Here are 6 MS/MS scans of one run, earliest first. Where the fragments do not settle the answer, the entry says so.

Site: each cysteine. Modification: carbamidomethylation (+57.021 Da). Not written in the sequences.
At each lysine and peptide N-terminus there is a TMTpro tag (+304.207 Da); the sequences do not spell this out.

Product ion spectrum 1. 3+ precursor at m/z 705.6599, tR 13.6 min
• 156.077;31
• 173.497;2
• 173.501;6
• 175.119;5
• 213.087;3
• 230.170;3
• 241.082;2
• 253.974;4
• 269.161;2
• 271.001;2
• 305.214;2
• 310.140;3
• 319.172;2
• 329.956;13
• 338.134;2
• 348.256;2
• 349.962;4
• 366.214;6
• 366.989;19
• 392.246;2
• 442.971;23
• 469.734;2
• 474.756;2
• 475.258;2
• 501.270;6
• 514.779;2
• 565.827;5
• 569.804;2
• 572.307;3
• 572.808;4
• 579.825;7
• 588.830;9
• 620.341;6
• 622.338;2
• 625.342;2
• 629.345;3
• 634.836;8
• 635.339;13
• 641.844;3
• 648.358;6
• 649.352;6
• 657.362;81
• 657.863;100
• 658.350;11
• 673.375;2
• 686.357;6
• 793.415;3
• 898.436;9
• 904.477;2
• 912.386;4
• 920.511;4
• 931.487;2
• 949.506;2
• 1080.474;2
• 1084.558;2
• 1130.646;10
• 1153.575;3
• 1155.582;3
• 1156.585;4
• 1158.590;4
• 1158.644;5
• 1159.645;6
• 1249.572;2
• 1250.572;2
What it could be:
- SACCEPAHPDGTAGPGAR	90%
Peak identities:
- 175.119: y1
- 686.357: y8
- 898.436: y10
- 392.246: b1
- 912.386: b5
- 1080.474: b7
- 305.214: tag ion

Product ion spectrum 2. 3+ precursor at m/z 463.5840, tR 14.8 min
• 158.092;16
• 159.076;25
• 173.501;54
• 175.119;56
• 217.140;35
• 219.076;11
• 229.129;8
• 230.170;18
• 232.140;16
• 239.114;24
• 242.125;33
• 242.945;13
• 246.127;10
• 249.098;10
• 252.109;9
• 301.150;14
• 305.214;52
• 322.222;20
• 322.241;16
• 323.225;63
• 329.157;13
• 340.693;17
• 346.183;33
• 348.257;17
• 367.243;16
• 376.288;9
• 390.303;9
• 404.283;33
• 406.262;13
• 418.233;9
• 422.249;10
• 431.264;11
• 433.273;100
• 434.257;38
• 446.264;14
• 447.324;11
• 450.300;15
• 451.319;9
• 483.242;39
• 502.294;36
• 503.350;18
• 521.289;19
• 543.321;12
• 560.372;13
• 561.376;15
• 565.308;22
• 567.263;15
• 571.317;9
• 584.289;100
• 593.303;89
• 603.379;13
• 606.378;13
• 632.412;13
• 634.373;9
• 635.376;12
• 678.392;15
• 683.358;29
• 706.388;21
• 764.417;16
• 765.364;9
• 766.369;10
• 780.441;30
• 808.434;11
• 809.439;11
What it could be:
- QCLVTHNGR	99%
Peak identities:
- 175.119: y1
- 232.140: y2
- 346.183: y3
- 483.242: y4
- 242.125: y4²⁺
- 584.289: y5
- 683.358: y6
- 433.273: b1
- 593.303: b2
- 706.388: b3
- 158.092: y1-NH3
- 329.157: y3-NH3
- 567.263: y5-NH3
- 565.308: a2
- 678.392: a3
- 239.114: int. TH
- 252.109: int. HN
- 305.214: tag ion

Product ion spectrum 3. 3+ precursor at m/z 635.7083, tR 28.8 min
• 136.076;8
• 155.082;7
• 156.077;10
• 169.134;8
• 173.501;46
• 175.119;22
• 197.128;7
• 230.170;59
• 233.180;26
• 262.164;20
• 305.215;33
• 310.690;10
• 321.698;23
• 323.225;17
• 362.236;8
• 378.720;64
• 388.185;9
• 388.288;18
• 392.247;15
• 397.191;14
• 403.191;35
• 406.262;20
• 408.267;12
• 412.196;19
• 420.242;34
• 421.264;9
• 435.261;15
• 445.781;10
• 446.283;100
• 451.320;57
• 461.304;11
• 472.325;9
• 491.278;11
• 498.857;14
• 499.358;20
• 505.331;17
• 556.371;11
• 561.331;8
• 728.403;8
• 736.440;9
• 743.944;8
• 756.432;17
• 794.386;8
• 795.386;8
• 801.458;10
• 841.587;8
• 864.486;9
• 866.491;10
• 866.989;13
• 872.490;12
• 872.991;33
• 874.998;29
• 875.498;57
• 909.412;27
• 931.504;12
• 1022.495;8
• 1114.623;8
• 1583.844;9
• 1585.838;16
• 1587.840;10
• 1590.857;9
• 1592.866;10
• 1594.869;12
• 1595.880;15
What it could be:
- SASDEDLKK	75%
Peak identities:
- 451.320: y1
- 498.857: y3²⁺
- 556.371: y4²⁺
- 392.247: b1
- 794.386: b5
- 909.412: b6
- 1022.495: b7
- 305.215: tag ion
- 795.386: b5 13C

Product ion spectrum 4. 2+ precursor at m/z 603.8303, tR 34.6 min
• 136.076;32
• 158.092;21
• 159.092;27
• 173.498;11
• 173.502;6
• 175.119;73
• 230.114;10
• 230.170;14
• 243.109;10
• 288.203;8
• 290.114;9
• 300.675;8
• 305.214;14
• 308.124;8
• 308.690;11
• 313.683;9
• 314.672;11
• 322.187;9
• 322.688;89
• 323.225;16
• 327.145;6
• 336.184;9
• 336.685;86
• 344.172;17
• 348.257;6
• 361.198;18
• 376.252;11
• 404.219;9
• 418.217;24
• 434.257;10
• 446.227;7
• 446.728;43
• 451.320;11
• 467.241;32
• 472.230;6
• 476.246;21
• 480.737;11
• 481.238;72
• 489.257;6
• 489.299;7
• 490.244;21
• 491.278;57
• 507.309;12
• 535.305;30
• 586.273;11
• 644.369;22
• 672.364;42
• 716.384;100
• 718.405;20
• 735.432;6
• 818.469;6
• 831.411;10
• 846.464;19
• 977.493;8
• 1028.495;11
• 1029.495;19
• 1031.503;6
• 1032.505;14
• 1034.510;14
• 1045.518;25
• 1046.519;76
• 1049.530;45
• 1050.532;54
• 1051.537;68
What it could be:
- ADINQWR	65%
Peak identities:
- 175.119: y1
- 361.198: y2
- 489.257: y3
- 716.384: y5
- 831.411: y6
- 376.252: b1
- 491.278: b2
- 718.405: b4
- 846.464: b5
- 158.092: y1-NH3
- 344.172: y2-NH3
- 472.230: y3-NH3
- 586.273: y4-NH3
- 348.257: a1
- 818.469: a5
- 159.092: imm W
- 305.214: tag ion

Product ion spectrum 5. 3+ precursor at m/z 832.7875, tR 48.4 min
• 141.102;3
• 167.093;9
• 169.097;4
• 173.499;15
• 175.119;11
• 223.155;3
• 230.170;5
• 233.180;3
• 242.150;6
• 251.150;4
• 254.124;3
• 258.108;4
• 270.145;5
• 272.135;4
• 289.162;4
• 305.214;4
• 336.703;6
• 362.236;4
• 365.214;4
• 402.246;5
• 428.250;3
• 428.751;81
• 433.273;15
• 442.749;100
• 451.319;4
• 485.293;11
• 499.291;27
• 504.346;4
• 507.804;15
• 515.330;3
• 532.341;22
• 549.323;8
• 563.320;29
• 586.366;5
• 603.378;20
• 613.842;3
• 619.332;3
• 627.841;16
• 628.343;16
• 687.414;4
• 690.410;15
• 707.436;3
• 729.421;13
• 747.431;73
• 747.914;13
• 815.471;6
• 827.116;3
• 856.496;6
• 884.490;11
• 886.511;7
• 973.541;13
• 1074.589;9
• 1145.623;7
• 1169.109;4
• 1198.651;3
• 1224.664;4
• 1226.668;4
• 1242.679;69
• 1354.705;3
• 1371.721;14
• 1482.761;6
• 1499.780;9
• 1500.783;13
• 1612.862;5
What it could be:
- GAVASGHLQEPATSAQTALLNR	99%
Peak identities:
- 175.119: y1
- 289.162: y2
- 402.246: y3
- 515.330: y4
- 586.366: y5
- 687.414: y6
- 815.471: y7
- 886.511: y8
- 973.541: y9
- 1074.589: y10
- 1145.623: y11
- 1242.679: y12
- 1371.721: y13
- 1499.780: y14
- 1612.862: y15
- 362.236: b1
- 433.273: b2
- 532.341: b3
- 603.378: b4
- 690.410: b5
- 747.431: b6
- 884.490: b7
- 442.749: b7²⁺
- 499.291: b8²⁺
- 563.320: b9²⁺
- 627.841: b10²⁺
- 272.135: y2-NH3
- 1224.664: y12-H2O
- 1354.705: y13-NH3
- 1482.761: y14-NH3
- 729.421: b6-H2O
- 619.332: b10-NH3²⁺
- 504.346: a3
- 856.496: a7
- 827.116: precursor-NH3³⁺
- 141.102: int. PA-CO
- 169.097: int. PA
- 223.155: int. HL-CO
- 242.150: int. LQ
- 251.150: int. HL
- 258.108: int. QE
- 270.145: int. PAT
- 305.214: tag ion
- 628.343: b10²⁺ 13C
- 1500.783: y14 13C

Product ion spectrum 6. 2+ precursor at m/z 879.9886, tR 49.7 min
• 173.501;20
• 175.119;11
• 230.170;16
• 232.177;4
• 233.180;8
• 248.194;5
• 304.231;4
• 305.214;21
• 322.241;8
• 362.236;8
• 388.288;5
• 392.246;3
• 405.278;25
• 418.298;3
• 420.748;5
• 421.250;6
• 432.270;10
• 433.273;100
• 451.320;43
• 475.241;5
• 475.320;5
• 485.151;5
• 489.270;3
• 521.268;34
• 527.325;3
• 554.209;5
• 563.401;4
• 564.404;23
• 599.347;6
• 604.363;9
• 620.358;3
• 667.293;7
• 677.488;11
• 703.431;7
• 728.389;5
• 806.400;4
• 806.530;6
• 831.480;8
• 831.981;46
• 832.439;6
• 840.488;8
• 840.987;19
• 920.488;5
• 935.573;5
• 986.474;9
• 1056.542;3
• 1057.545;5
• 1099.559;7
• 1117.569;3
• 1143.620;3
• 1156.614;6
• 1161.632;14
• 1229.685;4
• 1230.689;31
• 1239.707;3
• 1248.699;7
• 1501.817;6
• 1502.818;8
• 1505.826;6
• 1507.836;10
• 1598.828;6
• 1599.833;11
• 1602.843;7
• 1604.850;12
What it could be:
- GIEVHIVADATSSR	90%
Peak identities:
- 175.119: y1
- 521.268: y5
- 806.400: y8
- 1056.542: y10
- 362.236: b1
- 475.320: b2
- 604.363: b3
- 703.431: b4
- 840.488: b5
- 305.214: tag ion

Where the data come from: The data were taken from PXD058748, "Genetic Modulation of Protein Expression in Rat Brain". Sample: Rattus norvegicus. Experimental condition: material: whole brain. Proteins were proteolysed with trypsin. Spectra were acquired by HCD fragmentation; the instrument was Orbitrap Fusion.